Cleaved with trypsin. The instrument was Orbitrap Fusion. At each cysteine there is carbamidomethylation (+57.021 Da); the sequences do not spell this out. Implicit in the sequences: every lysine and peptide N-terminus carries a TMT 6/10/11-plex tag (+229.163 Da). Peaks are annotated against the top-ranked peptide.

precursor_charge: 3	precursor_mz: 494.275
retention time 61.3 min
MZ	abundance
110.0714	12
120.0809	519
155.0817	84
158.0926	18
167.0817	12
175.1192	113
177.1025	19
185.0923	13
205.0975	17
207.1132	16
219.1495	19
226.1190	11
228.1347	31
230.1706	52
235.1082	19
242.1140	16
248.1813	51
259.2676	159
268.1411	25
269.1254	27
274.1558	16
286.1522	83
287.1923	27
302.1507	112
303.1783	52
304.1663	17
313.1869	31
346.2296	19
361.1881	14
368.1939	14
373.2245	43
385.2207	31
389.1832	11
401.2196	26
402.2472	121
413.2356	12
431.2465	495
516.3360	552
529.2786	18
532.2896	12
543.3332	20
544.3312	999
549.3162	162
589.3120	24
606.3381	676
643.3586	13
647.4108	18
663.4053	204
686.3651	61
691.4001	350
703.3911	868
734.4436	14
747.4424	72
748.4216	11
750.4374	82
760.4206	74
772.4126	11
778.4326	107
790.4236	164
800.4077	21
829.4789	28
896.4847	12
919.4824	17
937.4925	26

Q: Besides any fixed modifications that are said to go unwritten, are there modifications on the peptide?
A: No modifications to list.

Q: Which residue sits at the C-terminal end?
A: Arginine [R].

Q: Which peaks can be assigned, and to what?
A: 120.0809 = imm F, 155.0817 = int. PG, 158.0926 = y1-17, 167.0817 = int. SP-18, 175.1192 = y1, 177.1025 = int. GF-28, 185.0923 = int. SP, 205.0975 = int. GF, 207.1132 = int. FS-28, 228.1347 = int. VQ, 230.1706 = tag ion, 235.1082 = int. FS, 242.1140 = int. SPG, 286.1522 = y2-17, 287.1923 = b1, 302.1507 = int. PGF, 303.1783 = y2, 304.1663 = int. GFV, 346.2296 = a2, 385.2207 = y3-17, 389.1832 = int. FSPG, 401.2196 = int. PGFV, 402.2472 = y3, 413.2356 = b3-18, 431.2465 = b3, 516.3360 = a4, 529.2786 = int. PGFVQ, 532.2896 = y4-17, 544.3312 = b4, 549.3162 = y4, 589.3120 = y5-17, 606.3381 = y5, 663.4053 = a5, 686.3651 = y6-17, 691.4001 = b5, 703.3911 = y6, 750.4374 = a6, 760.4206 = b6-18, 772.4126 = y7-18, 778.4326 = b6, 790.4236 = y7, 919.4824 = y8-18, 937.4925 = y8

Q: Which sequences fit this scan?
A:
- GSGLFSPGFVQR (99%)

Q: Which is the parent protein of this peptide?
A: Spore germination lipase LipC (lipC, P42969), residues 17 to 28.

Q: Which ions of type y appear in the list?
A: y1, y2, y3, y4, y5, y6, y7 and y8.